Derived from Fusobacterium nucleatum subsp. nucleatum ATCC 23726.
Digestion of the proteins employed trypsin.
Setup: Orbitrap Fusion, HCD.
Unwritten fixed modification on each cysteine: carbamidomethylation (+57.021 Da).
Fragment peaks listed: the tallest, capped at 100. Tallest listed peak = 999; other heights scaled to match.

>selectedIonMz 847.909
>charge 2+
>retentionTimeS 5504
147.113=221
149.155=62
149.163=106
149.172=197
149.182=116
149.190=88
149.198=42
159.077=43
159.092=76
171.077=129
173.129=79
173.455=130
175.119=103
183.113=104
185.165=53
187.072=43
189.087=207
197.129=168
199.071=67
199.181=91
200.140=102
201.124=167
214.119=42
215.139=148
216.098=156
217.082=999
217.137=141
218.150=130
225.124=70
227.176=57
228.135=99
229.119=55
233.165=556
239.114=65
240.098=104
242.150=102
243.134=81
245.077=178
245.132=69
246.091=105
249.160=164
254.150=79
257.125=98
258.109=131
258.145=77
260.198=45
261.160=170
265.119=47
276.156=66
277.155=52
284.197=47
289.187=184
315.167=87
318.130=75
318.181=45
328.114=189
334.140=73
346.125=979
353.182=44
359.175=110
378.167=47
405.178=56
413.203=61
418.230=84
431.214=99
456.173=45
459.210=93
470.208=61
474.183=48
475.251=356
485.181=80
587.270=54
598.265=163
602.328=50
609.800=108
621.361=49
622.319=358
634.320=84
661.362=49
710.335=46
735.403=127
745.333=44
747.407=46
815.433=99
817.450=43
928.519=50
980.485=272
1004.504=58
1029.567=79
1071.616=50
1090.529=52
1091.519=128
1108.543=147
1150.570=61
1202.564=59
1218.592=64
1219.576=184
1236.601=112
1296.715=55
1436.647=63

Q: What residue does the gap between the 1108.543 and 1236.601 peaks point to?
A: That is a gap of 128.058, so it matches glutamine (Q) (residue mass 128.059).

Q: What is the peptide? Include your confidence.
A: TDEIQQMNLFGEAAK
Match confidence: 99%
Other contenders: none

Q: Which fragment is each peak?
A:
m/z 147.11: y1
m/z 159.08: internal GE-CO
m/z 187.07: internal GE
m/z 189.09: a2
m/z 199.07: b2-H2O
m/z 200.14: y2-H2O
m/z 201.12: y2-NH3
m/z 215.14: internal EI-CO
m/z 217.08: b2
m/z 218.15: y2
m/z 225.12: internal EI-H2O
m/z 228.14: internal NL
m/z 233.17: internal LF-CO
m/z 240.10: internal GEA-H2O
m/z 242.15: internal IQ
m/z 243.13: internal EI
m/z 245.08: internal DE
m/z 246.09: internal MN
m/z 257.13: internal QQ
m/z 258.11: internal GEA
m/z 261.16: internal LF
m/z 289.19: y3
m/z 318.13: a3
m/z 318.18: internal LFG
m/z 328.11: b3-H2O
m/z 334.14: internal FGE
m/z 346.13: b3
m/z 359.18: internal MNL
m/z 405.18: internal FGEA
m/z 418.23: y4
m/z 431.21: a4
m/z 459.21: b4
m/z 475.25: y5
m/z 587.27: b5
m/z 609.80: y11-H2O++
m/z 622.32: y6
m/z 735.40: y7
m/z 980.49: y9
m/z 1090.53: y10-H2O
m/z 1091.52: y10-NH3
m/z 1108.54: y10
m/z 1218.59: y11-H2O
m/z 1219.58: y11-NH3
m/z 1236.60: y11